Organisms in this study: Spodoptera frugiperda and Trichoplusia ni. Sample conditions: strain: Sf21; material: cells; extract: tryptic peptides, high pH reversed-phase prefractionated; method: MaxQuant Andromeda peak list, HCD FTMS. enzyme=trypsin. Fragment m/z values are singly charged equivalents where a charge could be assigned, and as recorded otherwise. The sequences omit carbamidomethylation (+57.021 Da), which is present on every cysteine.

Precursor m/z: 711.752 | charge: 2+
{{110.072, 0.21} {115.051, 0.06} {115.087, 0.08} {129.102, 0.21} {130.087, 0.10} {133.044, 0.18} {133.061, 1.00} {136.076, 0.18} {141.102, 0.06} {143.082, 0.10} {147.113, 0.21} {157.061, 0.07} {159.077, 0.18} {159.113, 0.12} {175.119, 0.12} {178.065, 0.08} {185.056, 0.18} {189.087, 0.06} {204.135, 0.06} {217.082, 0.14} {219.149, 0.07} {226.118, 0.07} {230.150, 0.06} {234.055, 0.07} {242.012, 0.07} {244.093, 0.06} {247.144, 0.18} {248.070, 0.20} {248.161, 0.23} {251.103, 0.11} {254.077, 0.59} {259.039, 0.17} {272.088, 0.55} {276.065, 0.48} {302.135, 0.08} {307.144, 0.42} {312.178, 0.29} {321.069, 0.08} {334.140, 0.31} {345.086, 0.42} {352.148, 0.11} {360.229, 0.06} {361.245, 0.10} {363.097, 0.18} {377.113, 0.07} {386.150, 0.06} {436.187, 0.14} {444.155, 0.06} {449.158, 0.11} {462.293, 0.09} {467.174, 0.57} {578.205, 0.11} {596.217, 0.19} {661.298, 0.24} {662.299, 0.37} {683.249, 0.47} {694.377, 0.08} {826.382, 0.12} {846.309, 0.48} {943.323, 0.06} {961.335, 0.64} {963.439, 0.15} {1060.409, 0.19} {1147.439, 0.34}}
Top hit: DCSVDYSECCK (confidence 99%)
Elemental formula: C54H83N15O24S3
Calculated mass: 1421.4898 Da
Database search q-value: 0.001
Explained peaks:
129.102 y1-18
130.087 y1-17
133.044 imm(C(cam))
136.076 imm(Y)
147.113 y1
189.087 internal SE-28
217.082 internal SE
248.070 a2
251.103 internal YS
276.065 b2
302.135 internal SVD
307.144 y2
321.069 internal CC
345.086 b3-18
363.097 b3
377.113 internal SEC
444.155 b4-18
467.174 y3
578.205 y4-18
596.217 y4
683.249 y5
846.309 y6
943.323 y7-18
961.335 y7
1060.409 y8
1147.439 y9